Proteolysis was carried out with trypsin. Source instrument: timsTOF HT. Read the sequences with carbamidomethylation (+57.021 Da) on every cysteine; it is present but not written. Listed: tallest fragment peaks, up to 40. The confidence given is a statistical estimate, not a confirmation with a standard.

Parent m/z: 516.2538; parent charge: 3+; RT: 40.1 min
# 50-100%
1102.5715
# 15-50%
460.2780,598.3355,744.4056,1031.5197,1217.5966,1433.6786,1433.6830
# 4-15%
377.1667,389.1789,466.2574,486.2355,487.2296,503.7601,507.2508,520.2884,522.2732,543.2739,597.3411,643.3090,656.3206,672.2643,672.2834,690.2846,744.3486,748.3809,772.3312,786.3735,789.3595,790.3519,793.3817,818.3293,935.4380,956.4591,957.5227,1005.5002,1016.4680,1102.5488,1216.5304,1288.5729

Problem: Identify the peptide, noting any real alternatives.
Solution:
* ISEDPNFFHELAK: almost certain, 99%

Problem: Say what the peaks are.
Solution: 460.2780 y4, 543.2739 y9-NH3^2, 597.3411 y5, 744.4056 y6, 1102.5715 y9, 1216.5304 b10, 1217.5966 y10, 1433.6786 y12

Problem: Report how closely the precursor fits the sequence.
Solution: theoretical_mz=516.2561; error=-4.4 ppm.

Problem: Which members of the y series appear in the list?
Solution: y4, y5, y6, y9, y10 and y12.